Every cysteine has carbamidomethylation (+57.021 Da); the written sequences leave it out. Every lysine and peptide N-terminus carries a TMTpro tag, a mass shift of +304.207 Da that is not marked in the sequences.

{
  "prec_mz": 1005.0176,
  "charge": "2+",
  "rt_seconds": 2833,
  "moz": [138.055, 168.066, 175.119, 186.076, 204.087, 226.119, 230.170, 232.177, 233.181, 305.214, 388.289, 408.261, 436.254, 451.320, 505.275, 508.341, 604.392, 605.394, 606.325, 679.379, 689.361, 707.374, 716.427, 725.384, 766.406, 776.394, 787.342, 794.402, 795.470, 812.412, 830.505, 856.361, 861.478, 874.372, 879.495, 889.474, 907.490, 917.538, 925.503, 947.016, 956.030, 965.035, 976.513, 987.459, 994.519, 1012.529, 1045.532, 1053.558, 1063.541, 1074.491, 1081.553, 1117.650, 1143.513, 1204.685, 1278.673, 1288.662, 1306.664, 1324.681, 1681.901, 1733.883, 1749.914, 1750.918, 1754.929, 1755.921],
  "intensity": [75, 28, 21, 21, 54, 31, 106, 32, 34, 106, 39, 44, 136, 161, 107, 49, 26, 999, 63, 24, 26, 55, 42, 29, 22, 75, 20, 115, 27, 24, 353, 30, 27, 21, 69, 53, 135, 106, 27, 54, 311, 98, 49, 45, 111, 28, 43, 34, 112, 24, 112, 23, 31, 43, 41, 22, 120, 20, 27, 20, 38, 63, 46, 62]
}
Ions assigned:
internal PQ 226.119
cleaved tag 305.214
a1 408.261
b1 436.254
y1 451.320
b2-H3PO4 505.275
y2 508.341
y3 605.394
b3-H3PO4 606.325
b4-H3PO4 707.374
y4-NH3 716.427
b4-H2O 787.342
b5-H3PO4 794.402
y5 830.505
b5-H2O 874.372
b6-H3PO4 907.490
y6 917.538
parent-H3PO4²⁺ 956.030
b6-H2O 987.459
b7-H3PO4 994.519
b7-H2O 1074.491
b8-H3PO4 1081.553
y8 1117.650
y9 1204.685
b10-H3PO4 1306.664
Candidates:
1. MS[Phospho]TTSISSPQPGK | 0.85
2. MST[Phospho]TSISSPQPGK | 0.10
The doubt is over which residue is modified.
Elemental formula: C70[13C]14H144N17[15N]4O30PS | Theoretical neutral mass: 2008.0197 Da | Share of listed intensity explained: 67% | Source protein: Drebrin-like protein (DBNL, Q9UJU6) | Order not fixed by the main ion series: S2-T4, I6-S7, P9-Q10

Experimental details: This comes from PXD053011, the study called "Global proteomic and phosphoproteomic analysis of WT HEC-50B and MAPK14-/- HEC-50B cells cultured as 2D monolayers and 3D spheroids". Taxon: Homo sapiens. The study asks how 3D spheroid culture, which mimics malignant peritoneal effusion, changes the proteome and phosphoproteome of high grade endometrial carcinoma cells, and whether the kinase MAPK14 (p38a) is needed for these changes. Wild type and MAPK14 knockout HEC-50B cells were grown as 2D monolayers or 3D spheroids for 12 days in biological triplicate, then TMTpro 16plex labelled and pooled. These runs are the phosphopeptide-enriched fractions of the pooled plex. Conditions of this sample: strain: HEC-50B; material: cells; time: 12 days culture; extract: phosphopeptides (Fe-NTA enrichment); mixed conditions: wild type and MAPK14 knockout, 2D monolayer and 3D spheroid; fraction: 2. Protein digestion was performed with trypsin. Instrument: Orbitrap Exploris 480; fragmentation: HCD.